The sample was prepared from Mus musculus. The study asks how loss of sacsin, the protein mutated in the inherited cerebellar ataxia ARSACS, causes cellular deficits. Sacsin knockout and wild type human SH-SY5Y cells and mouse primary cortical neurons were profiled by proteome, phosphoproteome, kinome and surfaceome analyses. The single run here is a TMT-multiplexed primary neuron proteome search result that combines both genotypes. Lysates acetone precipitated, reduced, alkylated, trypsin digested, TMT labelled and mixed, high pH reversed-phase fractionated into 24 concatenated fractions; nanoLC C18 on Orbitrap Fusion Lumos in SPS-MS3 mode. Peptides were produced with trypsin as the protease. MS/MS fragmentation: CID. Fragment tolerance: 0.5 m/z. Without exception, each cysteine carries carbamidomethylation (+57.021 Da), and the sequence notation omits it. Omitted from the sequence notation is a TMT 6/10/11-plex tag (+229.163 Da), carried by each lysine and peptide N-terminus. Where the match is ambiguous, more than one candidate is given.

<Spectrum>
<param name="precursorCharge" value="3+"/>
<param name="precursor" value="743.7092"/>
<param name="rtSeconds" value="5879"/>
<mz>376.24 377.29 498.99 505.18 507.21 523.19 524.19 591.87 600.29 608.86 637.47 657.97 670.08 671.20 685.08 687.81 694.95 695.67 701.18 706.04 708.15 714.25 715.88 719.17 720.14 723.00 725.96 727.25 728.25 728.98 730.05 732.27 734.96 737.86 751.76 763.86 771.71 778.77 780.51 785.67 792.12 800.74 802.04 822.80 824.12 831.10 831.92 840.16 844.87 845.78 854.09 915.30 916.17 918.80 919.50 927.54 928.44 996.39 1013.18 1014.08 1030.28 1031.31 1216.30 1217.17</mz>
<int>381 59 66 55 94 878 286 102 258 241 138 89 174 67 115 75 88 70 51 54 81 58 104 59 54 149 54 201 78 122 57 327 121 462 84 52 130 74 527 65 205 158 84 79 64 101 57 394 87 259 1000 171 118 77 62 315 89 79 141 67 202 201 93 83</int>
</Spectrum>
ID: ANSWNLDWGDNGFFK
Confidence: 0.99
Lower-ranked matches: none
Mods: only the fixed ones
Elemental formula: C98[13C]8H147N23[15N]2O28
Monoisotopic mass: 2228.1056 Da
Precursor error: +0.1 ppm
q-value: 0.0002
Termini: one end was not made by the enzyme
Residues the ladder does not order: A1-N5
Peaks accounted for: b13++ at 854.09 | y2 at 523.19 | b12++ at 780.51 | p-H2O+++ at 737.86 | y1 at 376.24 | b14++ at 927.54 | y2 isotope at 524.19 | y8++ at 600.29 | b8++ at 608.86 | b7 at 1030.28 | y4 at 727.25 | y3 or b4-H2O at 670.08 | b6 at 915.30 | b9++ at 637.47 | b6 isotope at 916.17 | y7++ at 507.21 | b8 at 1216.30 | y9++ at 657.97 | b10++ at 694.95 | b13-H2O++ at 844.87 | b5 at 802.04 | b11++ at 751.76 | b8 isotope at 1217.17 | y7-NH3 at 996.39 | y4 isotope at 728.25 | y1 isotope at 377.29 | y10++ at 714.25 | y2-H2O at 505.18